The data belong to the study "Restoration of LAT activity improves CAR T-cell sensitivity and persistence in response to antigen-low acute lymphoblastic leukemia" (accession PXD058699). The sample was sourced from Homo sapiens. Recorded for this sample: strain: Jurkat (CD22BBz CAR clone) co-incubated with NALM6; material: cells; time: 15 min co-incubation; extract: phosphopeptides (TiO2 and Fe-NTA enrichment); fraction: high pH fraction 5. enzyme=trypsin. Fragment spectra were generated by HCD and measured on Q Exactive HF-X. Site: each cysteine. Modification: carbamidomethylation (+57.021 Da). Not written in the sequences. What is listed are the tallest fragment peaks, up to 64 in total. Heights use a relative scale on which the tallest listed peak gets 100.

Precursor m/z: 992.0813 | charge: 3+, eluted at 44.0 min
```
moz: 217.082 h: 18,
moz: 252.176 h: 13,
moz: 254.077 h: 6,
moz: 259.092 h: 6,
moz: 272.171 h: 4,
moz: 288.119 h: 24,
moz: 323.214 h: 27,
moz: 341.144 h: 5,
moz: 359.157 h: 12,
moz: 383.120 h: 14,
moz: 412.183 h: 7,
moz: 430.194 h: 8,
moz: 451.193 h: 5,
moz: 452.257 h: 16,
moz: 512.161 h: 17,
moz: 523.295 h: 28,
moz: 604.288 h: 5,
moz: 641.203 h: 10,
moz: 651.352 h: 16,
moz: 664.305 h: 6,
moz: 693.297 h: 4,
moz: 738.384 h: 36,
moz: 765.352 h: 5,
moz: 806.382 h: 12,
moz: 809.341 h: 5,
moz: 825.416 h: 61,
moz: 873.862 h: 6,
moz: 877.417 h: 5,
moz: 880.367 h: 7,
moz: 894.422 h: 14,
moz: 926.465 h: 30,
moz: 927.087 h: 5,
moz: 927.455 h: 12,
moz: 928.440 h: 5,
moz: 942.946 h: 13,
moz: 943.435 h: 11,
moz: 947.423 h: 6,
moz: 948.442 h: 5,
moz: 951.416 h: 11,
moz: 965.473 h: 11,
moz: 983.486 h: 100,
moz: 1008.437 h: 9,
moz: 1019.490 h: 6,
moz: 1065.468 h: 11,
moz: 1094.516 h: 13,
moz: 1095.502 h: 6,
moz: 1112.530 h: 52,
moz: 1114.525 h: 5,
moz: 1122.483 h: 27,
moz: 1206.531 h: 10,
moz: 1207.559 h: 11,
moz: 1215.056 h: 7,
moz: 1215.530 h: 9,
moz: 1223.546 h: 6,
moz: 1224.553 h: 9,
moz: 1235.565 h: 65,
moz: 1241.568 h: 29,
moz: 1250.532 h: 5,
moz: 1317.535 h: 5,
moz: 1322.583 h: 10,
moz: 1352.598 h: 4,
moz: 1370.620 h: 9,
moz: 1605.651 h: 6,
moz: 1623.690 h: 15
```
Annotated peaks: 252.176 [y2 +AR[+6.0201]], 323.214 [y3 +A], 452.257 [y4 +E], 523.295 [y5 +A], 651.352 [y6 +Q], 738.384 [y7 +S], 825.416 [y8 +S], 926.465 [y9 +T], 983.486 [y10 +G], 1112.530 [y11 +E], 1241.568 [y12 +E], 1370.620 [y13 +E], 217.082 [b2 +SE], 288.119 [b3 +A], 359.157 [b4 +A], 430.194 [b5 +A], 664.305 [b7 +PH], 765.352 [b8 +T], 951.416 [b10 +DA], 1008.437 [b11 +G], 1065.468 [b12 +G], 1122.483 [b13 +G], 1235.565 [b14 +L], 965.473 [y10-H2O], 1094.516 [y11-H2O], 1095.502 [y11-NH3], 1224.553 [y12-NH3], 1352.598 [y13-H2O], 341.144 [b4-H2O], 412.183 [b5-H2O], 259.092 [internal EE], 451.193 [internal PHTD]
Rank 1: SEAAAPHTDAGGGLSS[+79.9663]DEEEGTSSQAEAAR[+6.0201], 80%; or SEAAAPHTDAGGGLS[+79.9663]SDEEEGTSSQAEAAR[+6.0201], 20%
The doubt is over which residue is modified.
From protein: DNA repair protein complementing XP-C cells (XPC, Q01831)
Protein positions: 869-898
Species: Homo sapiens